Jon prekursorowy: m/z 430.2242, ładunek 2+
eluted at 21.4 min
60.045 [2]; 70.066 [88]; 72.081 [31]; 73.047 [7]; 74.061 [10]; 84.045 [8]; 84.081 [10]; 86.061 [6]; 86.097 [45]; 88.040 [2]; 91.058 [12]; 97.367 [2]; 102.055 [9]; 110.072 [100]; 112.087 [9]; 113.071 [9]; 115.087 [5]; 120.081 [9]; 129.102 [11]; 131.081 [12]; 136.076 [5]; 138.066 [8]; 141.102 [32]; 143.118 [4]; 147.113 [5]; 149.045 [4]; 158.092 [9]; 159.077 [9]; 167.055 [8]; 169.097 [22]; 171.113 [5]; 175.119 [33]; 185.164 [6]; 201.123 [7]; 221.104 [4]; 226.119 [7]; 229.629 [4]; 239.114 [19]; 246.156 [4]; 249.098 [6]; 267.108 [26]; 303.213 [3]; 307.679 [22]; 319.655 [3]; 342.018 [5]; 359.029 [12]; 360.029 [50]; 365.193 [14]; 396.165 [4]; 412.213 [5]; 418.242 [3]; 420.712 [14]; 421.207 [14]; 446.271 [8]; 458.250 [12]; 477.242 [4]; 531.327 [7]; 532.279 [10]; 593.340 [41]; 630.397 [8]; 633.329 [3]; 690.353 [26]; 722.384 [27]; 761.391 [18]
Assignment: HEFASLR
ID confidence: almost certain
Chemical formula: C38H58N12O11 | Monoisotopic mass: 858.4348 Da | Error: -1.1 ppm | Backbone bonds with an ion: 4 of 6 | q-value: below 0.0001 | Precursor neutral mass: 858.434 Da
Assignments: [(110.072, "imm. H"), (86.097, "imm. L/I"), (593.340, "y5"), (175.119, "y1"), (722.384, "y6"), (267.108, "b2"), (239.114, "a2"), (120.081, "imm. F"), (102.055, "imm. E"), (112.087, "imm. R-NH3"), (158.092, "y1-NH3"), (446.271, "y4"), (84.045, "imm. E-H2O"), (249.098, "b2-H2O"), (396.165, "b3-H2O"), (60.045, "imm. S")]

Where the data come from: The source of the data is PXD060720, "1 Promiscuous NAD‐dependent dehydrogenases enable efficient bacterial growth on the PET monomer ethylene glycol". In terms of species, the sample is from Paracoccus denitrificans SD1. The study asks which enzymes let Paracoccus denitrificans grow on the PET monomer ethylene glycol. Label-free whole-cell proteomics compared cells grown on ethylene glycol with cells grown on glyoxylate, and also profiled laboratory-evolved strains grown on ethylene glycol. The sample: material: cells. For digestion, trypsin was used. Fragmentation by HCD; spectra measured on Orbitrap Exploris 480.